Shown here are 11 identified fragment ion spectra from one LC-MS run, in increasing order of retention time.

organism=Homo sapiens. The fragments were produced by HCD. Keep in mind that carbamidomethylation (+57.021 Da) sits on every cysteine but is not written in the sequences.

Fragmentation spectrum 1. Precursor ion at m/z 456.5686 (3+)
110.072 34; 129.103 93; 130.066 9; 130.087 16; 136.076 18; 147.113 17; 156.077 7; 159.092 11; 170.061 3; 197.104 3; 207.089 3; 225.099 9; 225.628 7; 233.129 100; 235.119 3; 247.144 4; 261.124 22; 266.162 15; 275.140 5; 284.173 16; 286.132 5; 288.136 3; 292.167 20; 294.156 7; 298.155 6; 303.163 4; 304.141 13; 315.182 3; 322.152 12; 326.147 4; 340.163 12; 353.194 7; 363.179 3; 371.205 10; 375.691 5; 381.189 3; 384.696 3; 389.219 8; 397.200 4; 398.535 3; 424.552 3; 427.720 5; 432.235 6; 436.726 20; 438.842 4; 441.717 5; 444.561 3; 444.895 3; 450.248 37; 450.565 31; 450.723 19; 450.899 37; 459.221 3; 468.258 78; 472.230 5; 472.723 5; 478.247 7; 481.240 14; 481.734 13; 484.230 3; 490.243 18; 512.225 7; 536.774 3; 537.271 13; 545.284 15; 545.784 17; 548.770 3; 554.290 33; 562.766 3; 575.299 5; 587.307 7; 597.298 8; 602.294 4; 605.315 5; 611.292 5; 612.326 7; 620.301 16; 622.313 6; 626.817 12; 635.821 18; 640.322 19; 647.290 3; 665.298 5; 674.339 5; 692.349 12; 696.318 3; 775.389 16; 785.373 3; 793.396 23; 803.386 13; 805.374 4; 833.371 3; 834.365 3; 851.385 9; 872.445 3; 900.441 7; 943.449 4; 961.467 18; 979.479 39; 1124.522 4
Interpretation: PYKWTSHPSHK
Estimated probability: 0.99
Formula: C64H90N18O16; Share of listed intensity explained: 78%; Bond coverage: 10 of 10; Source protein: Villin-like protein (VILL, O15195); Taxon: Homo sapiens
Annotated peaks:
- imm. H, 110.072
- y1-H2O, 129.103
- y1-NH3, 130.087
- imm. Y, 136.076
- y1, 147.113
- imm. W, 159.092
- internal SH-CO, 197.104
- internal SH-H2O, 207.089
- internal SH, 225.099
- y4-H2O^2+, 225.628
- a2, 233.129
- internal HP, 235.119
- b2, 261.124
- y2-H2O, 266.162
- y2, 284.173
- internal WT, 288.136
- internal YK, 292.167
- y5-H2O^2+, 294.156
- y5^2+, 303.163
- internal SHP-H2O, 304.141
- internal KW, 315.182
- internal SHP, 322.152
- internal TSH, 326.147
- y3-H2O, 353.194
- y3, 371.205
- b3, 389.219
- y7^2+, 397.200
- b7-H2O^2+, 441.717
- y4-H2O, 450.248
- p-H2O^3+, 450.565
- b7^2+, 450.723
- p-H2O^3+ 13C, 450.899
- y4, 468.258
- internal YKW, 478.247
- y8-H2O^2+, 481.240
- y8^2+, 490.243
- internal WTSH, 512.225
- y9-H2O^2+, 545.284
- y9-H2O^2+ 13C, 545.784
- y9^2+, 554.290
- b4, 575.299
- y5-H2O, 587.307
- b10-H2O^2+, 602.294
- y5, 605.315
- b10^2+, 611.292
- y10-H2O^2+, 626.817
- y10^2+, 635.821
- y6-H2O, 674.339
- y6, 692.349
- y7-H2O, 775.389
- y7, 793.396
- a7, 872.445
- b7, 900.441
- y8-H2O, 961.467
- y8, 979.479

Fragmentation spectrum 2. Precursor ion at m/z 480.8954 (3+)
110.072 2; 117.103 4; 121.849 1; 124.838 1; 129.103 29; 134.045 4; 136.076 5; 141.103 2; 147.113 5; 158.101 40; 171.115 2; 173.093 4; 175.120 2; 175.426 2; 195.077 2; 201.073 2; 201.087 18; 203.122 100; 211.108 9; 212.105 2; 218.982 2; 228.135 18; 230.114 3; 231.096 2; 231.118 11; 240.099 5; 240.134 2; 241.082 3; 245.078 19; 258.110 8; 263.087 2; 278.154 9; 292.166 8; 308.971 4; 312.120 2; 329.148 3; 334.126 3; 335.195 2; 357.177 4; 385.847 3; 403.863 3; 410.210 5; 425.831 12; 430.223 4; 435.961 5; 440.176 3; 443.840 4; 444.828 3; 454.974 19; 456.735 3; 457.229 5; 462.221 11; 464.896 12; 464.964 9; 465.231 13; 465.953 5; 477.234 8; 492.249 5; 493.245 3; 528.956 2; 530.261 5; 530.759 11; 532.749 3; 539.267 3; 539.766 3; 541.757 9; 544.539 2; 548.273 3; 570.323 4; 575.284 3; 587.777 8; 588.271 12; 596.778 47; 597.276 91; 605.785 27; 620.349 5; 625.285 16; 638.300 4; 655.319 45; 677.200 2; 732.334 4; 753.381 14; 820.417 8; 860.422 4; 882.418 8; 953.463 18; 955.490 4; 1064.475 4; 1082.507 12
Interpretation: MVQEAEKYKAED
Estimated probability: 0.99
Formula: C61H97N15O23S; Share of listed intensity explained: 62%; Bond coverage: 11 of 11
Annotated peaks:
- y1, 134.045
- imm. Y, 136.076
- internal EA-CO, 173.093
- internal EA, 201.087
- a2, 203.122
- internal VQ, 228.135
- internal QE-CO, 230.114
- b2, 231.118
- internal QE-H2O, 240.099
- y2-H2O, 245.078
- internal QE, 258.110
- y2, 263.087
- internal KY, 292.166
- internal QEA, 329.148
- y3, 334.126
- internal VQE, 357.177
- y4, 462.221
- y8^2+, 477.234
- internal AEKY, 492.249
- y9-H2O^2+, 532.749
- y9^2+, 541.757
- y10-H2O^2+, 596.778
- y10-NH3^2+, 597.276
- y10^2+, 605.785
- y5, 625.285
- y11^2+, 655.319
- y6, 753.381
- y7, 882.418
- y8, 953.463
- y9, 1082.507

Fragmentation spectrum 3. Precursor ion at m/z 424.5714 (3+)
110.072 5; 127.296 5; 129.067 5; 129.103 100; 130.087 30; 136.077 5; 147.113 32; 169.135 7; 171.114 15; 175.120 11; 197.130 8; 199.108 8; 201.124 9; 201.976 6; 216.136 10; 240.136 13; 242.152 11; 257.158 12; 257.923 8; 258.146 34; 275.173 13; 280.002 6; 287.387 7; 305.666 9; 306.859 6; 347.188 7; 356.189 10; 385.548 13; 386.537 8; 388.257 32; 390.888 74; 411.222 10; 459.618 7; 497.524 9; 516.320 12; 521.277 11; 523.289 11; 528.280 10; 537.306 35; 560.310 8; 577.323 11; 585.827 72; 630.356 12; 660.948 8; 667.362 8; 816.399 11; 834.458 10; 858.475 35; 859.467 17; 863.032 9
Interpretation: TPSKDINQLQK
Estimated probability: 0.99
Formula: C54H94N16O19; Share of listed intensity explained: 65%; Bond coverage: 8 of 10; Source protein: Villin-like protein (VILL, O15195); Taxon: Homo sapiens
Annotated peaks:
- y1-H2O, 129.103
- y1-NH3, 130.087
- y1, 147.113
- a2, 171.114
- b2, 199.108
- internal SK, 216.136
- internal QL, 242.152
- a3, 258.146
- y2, 275.173
- y3, 388.257
- y10^3+, 390.888
- y4, 516.320
- y9^2+, 537.306
- y10-NH3^2+, 577.323
- y10^2+, 585.827
- y5, 630.356
- y7, 858.475

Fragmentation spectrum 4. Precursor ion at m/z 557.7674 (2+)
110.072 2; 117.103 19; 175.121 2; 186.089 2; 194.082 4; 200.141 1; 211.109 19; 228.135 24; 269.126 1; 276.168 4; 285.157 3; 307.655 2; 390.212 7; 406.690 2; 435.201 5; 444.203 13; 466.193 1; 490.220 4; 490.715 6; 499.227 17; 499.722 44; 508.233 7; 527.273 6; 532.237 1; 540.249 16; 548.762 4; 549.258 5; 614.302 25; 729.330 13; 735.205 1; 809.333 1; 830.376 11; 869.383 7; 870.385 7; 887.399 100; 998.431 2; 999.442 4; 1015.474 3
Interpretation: VQGTDSHNTR
Estimated probability: 0.99
Formula: C43H71N17O18; Share of listed intensity explained: 84%; Bond coverage: 9 of 9; Source protein: Villin-like protein (VILL, O15195); Taxon: Homo sapiens
Annotated peaks:
- imm. H, 110.072
- y1, 175.121
- internal QG, 186.089
- a2, 200.141
- b2-NH3, 211.109
- b2, 228.135
- y2, 276.168
- b3, 285.157
- y5^2+, 307.655
- y3, 390.212
- y7-H2O^2+, 406.690
- y8-H2O^2+, 435.201
- y8^2+, 444.203
- y9-H2O^2+, 499.227
- y9-NH3^2+, 499.722
- y9^2+, 508.233
- y4, 527.273
- p-H2O^2+, 548.762
- p-NH3^2+, 549.258
- y5, 614.302
- y6, 729.330
- y7, 830.376
- y8-H2O, 869.383
- y8-H2O 13C, 870.385
- y8, 887.399
- y9-NH3, 998.431

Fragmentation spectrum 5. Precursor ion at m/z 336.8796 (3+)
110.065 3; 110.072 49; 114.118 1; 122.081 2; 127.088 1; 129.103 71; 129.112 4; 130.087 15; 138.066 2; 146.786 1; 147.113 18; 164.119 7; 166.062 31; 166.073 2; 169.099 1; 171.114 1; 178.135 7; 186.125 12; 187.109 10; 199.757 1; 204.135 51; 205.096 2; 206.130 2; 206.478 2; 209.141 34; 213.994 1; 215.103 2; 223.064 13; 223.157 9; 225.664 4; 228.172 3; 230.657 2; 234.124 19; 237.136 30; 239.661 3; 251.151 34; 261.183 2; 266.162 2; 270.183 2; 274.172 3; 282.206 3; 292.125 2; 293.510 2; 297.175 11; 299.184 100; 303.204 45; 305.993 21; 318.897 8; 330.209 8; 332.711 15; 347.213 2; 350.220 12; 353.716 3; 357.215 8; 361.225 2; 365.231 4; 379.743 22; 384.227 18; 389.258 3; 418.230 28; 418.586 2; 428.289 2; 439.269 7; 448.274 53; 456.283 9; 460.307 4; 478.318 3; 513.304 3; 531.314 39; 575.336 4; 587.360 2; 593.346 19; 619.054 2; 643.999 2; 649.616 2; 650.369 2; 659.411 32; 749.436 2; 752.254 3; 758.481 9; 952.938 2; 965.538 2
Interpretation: IHVKLDVGK
Estimated probability: 0.99
Formula: C46H81N13O12; Share of listed intensity explained: 75%; Bond coverage: 8 of 8; Source protein: Villin-like protein (VILL, O15195); Taxon: Homo sapiens
Annotated peaks:
- imm. H, 110.072
- y1-H2O, 129.103
- y1-NH3, 130.087
- y1, 147.113
- y2-H2O, 186.125
- y2-NH3, 187.109
- y2, 204.135
- internal HV-CO, 209.141
- internal DV, 215.103
- a2, 223.157
- internal VK, 228.172
- b4-H2O^2+, 230.657
- internal HV, 237.136
- b4^2+, 239.661
- b2, 251.151
- y5^2+, 266.162
- y8^3+, 299.184
- y3, 303.204
- y6^2+, 330.209
- b3, 350.220
- b6^2+, 353.716
- internal KLD, 357.215
- internal HVK, 365.231
- y7^2+, 379.743
- y4, 418.230
- y8-H2O^2+, 439.269
- y8^2+, 448.274
- internal VKLD, 456.283
- b4-H2O, 460.307
- b4, 478.318
- y5-H2O, 513.304
- y5, 531.314
- y6, 659.411
- y7, 758.481

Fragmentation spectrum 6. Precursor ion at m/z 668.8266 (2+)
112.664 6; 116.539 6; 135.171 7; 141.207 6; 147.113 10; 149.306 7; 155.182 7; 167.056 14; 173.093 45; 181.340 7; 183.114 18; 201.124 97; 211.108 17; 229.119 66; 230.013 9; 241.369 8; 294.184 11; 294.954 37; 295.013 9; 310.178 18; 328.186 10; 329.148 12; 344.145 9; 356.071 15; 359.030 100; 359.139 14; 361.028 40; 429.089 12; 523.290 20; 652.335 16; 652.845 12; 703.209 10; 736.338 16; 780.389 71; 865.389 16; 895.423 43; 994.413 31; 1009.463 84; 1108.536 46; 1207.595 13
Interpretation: EVVNDGAESAAFK
Estimated probability: 0.99
Formula: C57H89N15O22; Share of listed intensity explained: 54%; Bond coverage: 9 of 12; Source protein: Villin-like protein (VILL, O15195); Taxon: Homo sapiens
Annotated peaks:
- y1, 147.113
- a2, 201.124
- b2-H2O, 211.108
- b2, 229.119
- y2, 294.184
- b3-H2O, 310.178
- b3, 328.186
- internal VND, 329.148
- y5, 523.290
- y6, 652.335
- y8, 780.389
- y9, 895.423
- y10, 1009.463
- y11, 1108.536
- y12, 1207.595

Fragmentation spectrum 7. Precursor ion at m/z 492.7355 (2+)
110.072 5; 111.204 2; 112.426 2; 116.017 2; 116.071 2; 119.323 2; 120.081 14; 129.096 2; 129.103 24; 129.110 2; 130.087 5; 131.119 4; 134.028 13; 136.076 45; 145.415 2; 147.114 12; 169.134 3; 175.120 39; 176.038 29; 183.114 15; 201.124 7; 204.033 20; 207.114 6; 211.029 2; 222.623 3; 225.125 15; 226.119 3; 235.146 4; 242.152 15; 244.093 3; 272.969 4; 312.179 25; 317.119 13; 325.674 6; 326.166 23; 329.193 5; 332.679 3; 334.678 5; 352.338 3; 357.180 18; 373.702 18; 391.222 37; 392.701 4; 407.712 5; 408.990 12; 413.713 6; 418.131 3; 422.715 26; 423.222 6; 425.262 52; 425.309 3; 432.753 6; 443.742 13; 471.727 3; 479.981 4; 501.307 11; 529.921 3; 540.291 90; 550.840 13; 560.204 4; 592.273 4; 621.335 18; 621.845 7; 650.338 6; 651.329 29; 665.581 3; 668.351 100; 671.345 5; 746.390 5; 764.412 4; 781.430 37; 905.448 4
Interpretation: (carb)-CIQDLHR
Estimated probability: 0.90
Formula: C39H65N15O13S; Share of listed intensity explained: 52%; Bond coverage: 6 of 6; Source protein: Villin-like protein (VILL, O15195); Taxon: Homo sapiens
Annotated peaks:
- imm. H, 110.072
- y1, 175.120
- internal IQ, 242.152
- internal QD, 244.093
- y2, 312.179
- y5-H2O^2+, 325.674
- y5-NH3^2+, 326.166
- y5^2+, 334.678
- internal IQD, 357.180
- y6^2+, 391.222
- y3, 425.262
- y4, 540.291
- y5-H2O, 650.338
- y5-NH3, 651.329
- y5, 668.351
- y6-NH3, 764.412
- y6, 781.430

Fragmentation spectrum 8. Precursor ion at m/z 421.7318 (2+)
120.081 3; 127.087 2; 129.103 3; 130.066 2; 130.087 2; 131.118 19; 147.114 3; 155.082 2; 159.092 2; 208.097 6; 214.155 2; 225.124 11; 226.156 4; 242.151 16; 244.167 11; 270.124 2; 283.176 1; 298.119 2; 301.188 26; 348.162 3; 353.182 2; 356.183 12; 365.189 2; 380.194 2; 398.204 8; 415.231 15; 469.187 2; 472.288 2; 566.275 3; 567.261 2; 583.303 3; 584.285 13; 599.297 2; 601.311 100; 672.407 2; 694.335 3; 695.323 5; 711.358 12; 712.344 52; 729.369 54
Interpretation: IQWNGPK
Estimated probability: 0.99
Formula: C39H59N11O10; Share of listed intensity explained: 79%; Bond coverage: 6 of 6; Source protein: Villin-like protein (VILL, O15195); Taxon: Homo sapiens
Annotated peaks:
- internal GP-CO, 127.087
- y1-H2O, 129.103
- y1-NH3, 130.087
- y1, 147.114
- internal GP, 155.082
- imm. W, 159.092
- a2, 214.155
- b2-NH3, 225.124
- y2-H2O, 226.156
- b2, 242.151
- y2, 244.167
- y3-H2O, 283.176
- y3, 301.188
- y6^2+, 365.189
- y4-NH3, 398.204
- y4, 415.231
- y5-NH3, 584.285
- b5, 599.297
- y5, 601.311
- y6-NH3, 712.344
- y6, 729.369

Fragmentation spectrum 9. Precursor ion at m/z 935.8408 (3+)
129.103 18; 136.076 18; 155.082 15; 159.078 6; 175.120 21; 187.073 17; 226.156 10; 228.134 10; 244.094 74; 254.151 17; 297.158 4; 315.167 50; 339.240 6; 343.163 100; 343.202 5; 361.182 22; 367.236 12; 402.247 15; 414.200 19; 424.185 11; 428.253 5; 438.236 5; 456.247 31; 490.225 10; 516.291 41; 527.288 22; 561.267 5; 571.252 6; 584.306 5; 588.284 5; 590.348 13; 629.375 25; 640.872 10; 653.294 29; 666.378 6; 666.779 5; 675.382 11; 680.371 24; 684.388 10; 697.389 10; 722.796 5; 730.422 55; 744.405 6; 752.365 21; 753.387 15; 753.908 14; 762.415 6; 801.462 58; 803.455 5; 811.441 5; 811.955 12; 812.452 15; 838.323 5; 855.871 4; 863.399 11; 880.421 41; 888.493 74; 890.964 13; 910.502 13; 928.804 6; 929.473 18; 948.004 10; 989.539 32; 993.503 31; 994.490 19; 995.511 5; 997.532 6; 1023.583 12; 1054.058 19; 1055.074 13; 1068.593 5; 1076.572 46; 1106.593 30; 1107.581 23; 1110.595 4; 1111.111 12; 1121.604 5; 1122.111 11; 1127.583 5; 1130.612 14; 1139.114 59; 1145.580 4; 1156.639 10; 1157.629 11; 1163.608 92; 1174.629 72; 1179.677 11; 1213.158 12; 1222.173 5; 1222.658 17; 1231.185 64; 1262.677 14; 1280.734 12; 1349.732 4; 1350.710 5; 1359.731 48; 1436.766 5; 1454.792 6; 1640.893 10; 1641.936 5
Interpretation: (ac)-LVRSPKSAGSRTSSSVSSTSATINGGLR
Estimated probability: 0.90
Formula: C114H201N39O43; Share of listed intensity explained: 27%; Bond coverage: 12 of 27; Source protein: Villin-like protein (VILL, O15195); Taxon: Homo sapiens
Annotated peaks:
- y1, 175.120
- internal GGL, 228.134
- y4, 402.247
- y5, 516.291
- y6, 629.375
- y7, 730.422
- y16-H2O^2+, 753.387
- y8, 801.462
- y9, 888.493
- y18^2+, 890.964
- y10, 989.539
- y11, 1076.572
- y12, 1163.608
- y13, 1262.677

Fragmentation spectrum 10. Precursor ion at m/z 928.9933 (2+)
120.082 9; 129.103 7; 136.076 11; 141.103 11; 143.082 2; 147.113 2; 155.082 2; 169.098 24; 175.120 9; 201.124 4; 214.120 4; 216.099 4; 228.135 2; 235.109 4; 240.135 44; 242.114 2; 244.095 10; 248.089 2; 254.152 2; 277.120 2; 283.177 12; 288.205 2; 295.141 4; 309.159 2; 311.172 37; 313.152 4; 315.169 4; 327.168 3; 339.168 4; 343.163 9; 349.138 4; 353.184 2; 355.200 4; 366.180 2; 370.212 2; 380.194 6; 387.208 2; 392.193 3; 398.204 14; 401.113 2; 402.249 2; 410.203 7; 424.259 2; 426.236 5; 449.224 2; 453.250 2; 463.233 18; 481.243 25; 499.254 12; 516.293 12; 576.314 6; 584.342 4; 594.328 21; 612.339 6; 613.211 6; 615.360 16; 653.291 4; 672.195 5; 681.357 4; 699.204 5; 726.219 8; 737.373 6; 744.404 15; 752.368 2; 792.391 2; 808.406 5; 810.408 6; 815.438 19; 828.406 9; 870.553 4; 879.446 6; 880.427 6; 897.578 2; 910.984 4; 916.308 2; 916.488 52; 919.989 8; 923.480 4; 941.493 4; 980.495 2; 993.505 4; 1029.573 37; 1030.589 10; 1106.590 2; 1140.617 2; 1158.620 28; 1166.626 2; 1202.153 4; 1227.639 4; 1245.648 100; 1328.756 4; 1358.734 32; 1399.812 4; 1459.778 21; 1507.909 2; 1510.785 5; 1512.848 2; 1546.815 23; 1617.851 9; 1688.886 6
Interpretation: PAAASTISEITAEVNNLR
Estimated probability: 0.99
Formula: C78H133N23O29; Share of listed intensity explained: 73%; Bond coverage: 16 of 17; Source protein: Villin-like protein (VILL, O15195); Taxon: Homo sapiens
Annotated peaks:
- a2, 141.103
- internal AA, 143.082
- b2, 169.098
- y1, 175.120
- internal IS, 201.124
- internal VN, 214.120
- internal NL, 228.135
- b3, 240.135
- a4, 283.177
- y2, 288.205
- b4, 311.172
- internal EVN, 343.163
- a5, 370.212
- b5-H2O, 380.194
- b5, 398.204
- y3, 402.249
- b6-H2O, 481.243
- b6, 499.254
- y4, 516.293
- a7, 584.342
- b7-H2O, 594.328
- b7, 612.339
- y5, 615.360
- b8-H2O, 681.357
- y6, 744.404
- b9-H2O, 810.408
- y7, 815.438
- b9, 828.406
- y8, 916.488
- p-H2O^2+, 919.989
- b10-H2O, 923.480
- b10, 941.493
- y9, 1029.573
- y10, 1158.620
- y11-H2O, 1227.639
- y11, 1245.648
- y12, 1358.734
- y13, 1459.778
- y14, 1546.815
- y15, 1617.851
- y16, 1688.886

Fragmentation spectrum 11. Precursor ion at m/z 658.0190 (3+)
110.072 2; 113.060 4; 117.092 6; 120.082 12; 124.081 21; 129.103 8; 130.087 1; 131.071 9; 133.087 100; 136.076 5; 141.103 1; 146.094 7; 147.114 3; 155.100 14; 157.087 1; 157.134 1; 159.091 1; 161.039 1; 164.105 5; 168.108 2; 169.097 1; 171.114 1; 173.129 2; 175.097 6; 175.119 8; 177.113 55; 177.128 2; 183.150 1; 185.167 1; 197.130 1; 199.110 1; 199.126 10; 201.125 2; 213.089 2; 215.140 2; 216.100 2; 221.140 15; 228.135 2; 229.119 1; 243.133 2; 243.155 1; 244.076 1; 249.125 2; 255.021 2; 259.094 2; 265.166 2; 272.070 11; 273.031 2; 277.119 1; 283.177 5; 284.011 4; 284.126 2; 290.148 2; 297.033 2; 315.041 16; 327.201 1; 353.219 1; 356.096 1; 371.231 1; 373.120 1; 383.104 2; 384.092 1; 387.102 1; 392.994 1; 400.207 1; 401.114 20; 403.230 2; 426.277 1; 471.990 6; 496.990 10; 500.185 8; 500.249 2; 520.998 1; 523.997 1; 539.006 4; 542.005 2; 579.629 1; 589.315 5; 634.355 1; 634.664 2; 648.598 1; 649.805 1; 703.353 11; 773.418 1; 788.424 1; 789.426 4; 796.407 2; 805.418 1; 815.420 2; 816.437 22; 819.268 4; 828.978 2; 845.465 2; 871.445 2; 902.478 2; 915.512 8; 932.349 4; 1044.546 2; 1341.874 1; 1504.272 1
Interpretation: (ac)-KILDKCQEVINWLDR
Estimated probability: 0.85
Formula: C87H142N24O26S; Share of listed intensity explained: 12%; Bond coverage: 9 of 14; Source protein: Heat shock-related 70 kDa protein 2 (HSPA2, P54652); Taxon: Homo sapiens
Annotated peaks:
- imm. W, 159.091
- b1, 171.114
- y1, 175.119
- y2, 290.148
- y6-NH3^2+, 400.207
- y3, 403.230
- y4, 589.315
- y5, 703.353
- y6, 816.437
- y7, 915.512
- y8, 1044.546